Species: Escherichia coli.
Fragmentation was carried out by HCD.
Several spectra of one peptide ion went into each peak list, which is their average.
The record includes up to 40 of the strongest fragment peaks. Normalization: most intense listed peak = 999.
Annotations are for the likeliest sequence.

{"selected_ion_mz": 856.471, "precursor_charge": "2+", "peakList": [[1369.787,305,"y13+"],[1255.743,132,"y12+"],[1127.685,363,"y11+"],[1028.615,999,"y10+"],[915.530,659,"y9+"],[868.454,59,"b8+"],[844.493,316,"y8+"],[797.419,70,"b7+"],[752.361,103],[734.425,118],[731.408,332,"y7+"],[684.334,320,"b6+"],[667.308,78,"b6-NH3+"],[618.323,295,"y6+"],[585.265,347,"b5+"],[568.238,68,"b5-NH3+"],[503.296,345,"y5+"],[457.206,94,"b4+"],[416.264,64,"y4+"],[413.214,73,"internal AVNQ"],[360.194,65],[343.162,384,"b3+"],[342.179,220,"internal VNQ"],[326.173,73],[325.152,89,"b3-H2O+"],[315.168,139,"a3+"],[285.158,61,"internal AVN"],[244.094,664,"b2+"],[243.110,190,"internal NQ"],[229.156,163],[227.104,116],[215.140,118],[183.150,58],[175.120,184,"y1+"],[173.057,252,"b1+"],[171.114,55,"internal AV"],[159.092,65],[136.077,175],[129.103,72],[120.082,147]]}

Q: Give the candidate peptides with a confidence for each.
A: (carb)-EAVNQVIALLDSGALR (0.99)